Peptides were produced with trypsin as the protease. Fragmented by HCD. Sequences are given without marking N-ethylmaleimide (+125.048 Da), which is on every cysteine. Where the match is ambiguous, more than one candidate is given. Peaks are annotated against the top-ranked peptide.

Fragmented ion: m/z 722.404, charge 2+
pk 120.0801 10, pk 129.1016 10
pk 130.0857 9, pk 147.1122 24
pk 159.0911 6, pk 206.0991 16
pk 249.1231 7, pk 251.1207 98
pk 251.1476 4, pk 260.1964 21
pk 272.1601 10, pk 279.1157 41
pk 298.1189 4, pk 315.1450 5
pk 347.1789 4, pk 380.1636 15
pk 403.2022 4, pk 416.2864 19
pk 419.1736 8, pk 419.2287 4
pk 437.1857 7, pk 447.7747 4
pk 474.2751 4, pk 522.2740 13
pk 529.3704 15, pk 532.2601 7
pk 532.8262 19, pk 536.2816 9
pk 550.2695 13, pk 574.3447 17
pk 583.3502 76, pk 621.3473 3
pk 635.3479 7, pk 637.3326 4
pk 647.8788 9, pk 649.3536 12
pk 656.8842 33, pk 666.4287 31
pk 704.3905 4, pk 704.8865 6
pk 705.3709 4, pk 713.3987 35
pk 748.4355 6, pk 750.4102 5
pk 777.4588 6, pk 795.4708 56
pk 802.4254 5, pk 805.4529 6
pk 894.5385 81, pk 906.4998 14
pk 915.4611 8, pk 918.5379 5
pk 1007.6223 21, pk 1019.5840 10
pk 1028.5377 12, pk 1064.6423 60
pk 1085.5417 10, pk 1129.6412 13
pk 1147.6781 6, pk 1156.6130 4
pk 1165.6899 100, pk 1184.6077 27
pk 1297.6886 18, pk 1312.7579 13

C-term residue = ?
Lysine, symbol K.

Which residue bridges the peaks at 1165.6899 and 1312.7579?
That is a gap of 147.0680, so it matches phenylalanine (F) (residue mass 147.0684).

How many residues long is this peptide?
13 residues in total.

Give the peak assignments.
immonium F (120.0801) | y1-H2O (129.1016) | y1-NH3 (130.0857) | y1 (147.1122) | int(FT) (249.1231) | a2 (251.1207) | int(HL) (251.1476) | y2 (260.1964) | int(TGL) (272.1601) | b2 (279.1157) | b3 (380.1636) | y4 (416.2864) | b4-H2O (419.1736) | int(FTGL) (419.2287) | b4 (437.1857) | y8²⁺ (447.7747) | a5 (522.2740) | y5 (529.3704) | b5-H2O (532.2601) | y10²⁺ (532.8262) | b5 (550.2695) | y11-H2O²⁺ (574.3447) | y11²⁺ (583.3502) | y12-H2O²⁺ (647.8788) | b12²⁺ (649.3536) | y12²⁺ (656.8842) | y6 (666.4287) | precursor-H2O²⁺ (713.3987) | y7-H2O (777.4588) | y7 (795.4708) | y8 (894.5385) | y9 (1007.6223) | y10 (1064.6423) | b10 (1085.5417) | y11-H2O (1147.6781) | a11 (1156.6130) | y11 (1165.6899) | b11 (1184.6077) | b12 (1297.6886) | y12 (1312.7579)

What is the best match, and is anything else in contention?
MFTGLVEHLGVIK
Confidence: near certain, 99%
Alternatives: none close

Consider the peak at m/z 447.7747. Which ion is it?
The ion observed at m/z 447.7747 is y8²⁺. It represents the last 8 residues (VEHLGVIK), charge 2+.

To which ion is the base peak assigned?
The signal at m/z 1165.6899 is annotated y11: the last 11 residues (TGLVEHLGVIK), charge 1+.